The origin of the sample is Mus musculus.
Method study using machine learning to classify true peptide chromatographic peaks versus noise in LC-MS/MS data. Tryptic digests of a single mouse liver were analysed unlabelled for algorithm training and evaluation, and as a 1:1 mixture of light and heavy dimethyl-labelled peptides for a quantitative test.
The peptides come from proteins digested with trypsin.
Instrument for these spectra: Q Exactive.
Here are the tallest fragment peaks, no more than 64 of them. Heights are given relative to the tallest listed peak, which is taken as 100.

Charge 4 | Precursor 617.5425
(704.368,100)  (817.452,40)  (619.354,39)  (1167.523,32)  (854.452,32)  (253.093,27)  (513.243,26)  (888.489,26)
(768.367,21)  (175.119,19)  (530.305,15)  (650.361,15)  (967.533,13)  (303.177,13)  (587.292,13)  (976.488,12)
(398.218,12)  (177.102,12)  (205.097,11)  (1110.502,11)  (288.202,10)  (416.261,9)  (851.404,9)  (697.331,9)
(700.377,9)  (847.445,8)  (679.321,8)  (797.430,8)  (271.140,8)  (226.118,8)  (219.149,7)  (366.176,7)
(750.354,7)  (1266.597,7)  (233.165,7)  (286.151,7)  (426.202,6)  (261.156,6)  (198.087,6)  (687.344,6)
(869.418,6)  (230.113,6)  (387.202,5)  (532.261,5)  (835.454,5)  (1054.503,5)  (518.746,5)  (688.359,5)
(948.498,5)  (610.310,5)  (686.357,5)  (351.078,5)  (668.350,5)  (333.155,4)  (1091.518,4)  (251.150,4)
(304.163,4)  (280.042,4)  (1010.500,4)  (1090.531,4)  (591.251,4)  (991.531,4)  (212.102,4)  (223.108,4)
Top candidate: FLHDPSATQGFVGC(cys)ALSSNIQR (confidence 0.90)
PTMs: cysteinylation on C14; Calculated monoisotopic mass: 2466.1420 Da; Intensity explained: 66%; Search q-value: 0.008; Measured neutral mass: 2466.141 Da; Residues the ladder does not order: F1-L2, P5-S6, Q9-G10
Peak annotations: 175.12 -> y1, 177.10 -> internal-GF-28, 205.10 -> internal-GF, 212.10 -> internal-TQ-18, 230.11 -> internal-TQ, 233.17 -> a2, 251.15 -> internal-LH, 253.09 -> internal-HD, 261.16 -> b2, 280.04 -> internal-GC(cys), 286.15 -> y2-17, 303.18 -> y2, 304.16 -> internal-GFV, 333.16 -> internal-QGF, 351.08 -> internal-GC(cys)A, 366.18 -> internal-LHD, 398.22 -> b3, 416.26 -> y3, 426.20 -> b8-18^2, 513.24 -> b4, 518.75 -> b10-18^2, 530.31 -> y4, 686.36 -> y6-18, 687.34 -> y6-17, 697.33 -> b6, 704.37 -> y6, 750.35 -> b7-18, 768.37 -> b7, 817.45 -> y7, 851.40 -> b8-18, 869.42 -> b8, 888.49 -> y8, 1054.50 -> b10, 1110.50 -> y9, 1167.52 -> y10, 1266.60 -> y11